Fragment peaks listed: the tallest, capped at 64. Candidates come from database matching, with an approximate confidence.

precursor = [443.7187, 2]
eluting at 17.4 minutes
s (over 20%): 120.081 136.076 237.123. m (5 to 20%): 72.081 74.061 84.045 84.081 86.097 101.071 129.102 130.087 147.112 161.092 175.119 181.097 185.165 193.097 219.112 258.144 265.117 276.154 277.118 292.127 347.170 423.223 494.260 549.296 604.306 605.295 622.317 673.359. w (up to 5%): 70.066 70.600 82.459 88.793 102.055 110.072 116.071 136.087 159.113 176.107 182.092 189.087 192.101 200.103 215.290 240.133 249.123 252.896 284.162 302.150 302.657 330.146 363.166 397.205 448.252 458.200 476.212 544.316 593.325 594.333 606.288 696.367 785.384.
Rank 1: TYQAFEK
P(correct): 0.99
Share of listed intensity explained: 72%; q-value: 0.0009; Protein: Protein disulfide-isomerase (ASPBRDRAFT_191653, A0A1L9UUR7); Location: 164-170; Measured neutral mass: 885.423 Da; Residues whose order the peaks leave open: none
Peak annotations:
y1 +K	147.112
y2 +E	276.154
y3 +F	423.223
y4 +A	494.260
y5 +Q	622.317
y6 +Y	785.384
b2 +TY	265.117
y1-H2O	129.102
y1-NH3	130.087
y2-H2O	258.144
y5-H2O	604.306
y5-NH3	605.295
y5-H2O^2	302.657
a1	74.061
a2	237.123
int QA	200.103
int AF	219.112
int FE-CO	249.123
int FE	277.118
int YQ	292.127
int QAF	347.170
int YQA	363.166
int QAFE	476.212
imm(E-H2O)	84.045
imm(K-NH3)	84.081
imm(Q)	101.071
imm(E)	102.055
imm(F)	120.081
imm(Y)	136.076

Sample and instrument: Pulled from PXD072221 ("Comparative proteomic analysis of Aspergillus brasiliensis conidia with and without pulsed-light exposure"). In terms of species, the sample is from Aspergillus brasiliensis CBS 101740. Proteins briefly migrated in SDS-PAGE, excised as a single band, cysteines alkylated, trypsin digested; label-free LC-MS/MS on a Q Exactive HF. Sample details: strain: CBS 101740; material: conidia; treatment: pulsed light; dose: 1.24 J/cm2. Digestion was done with trypsin. Instrument used: Q Exactive HF.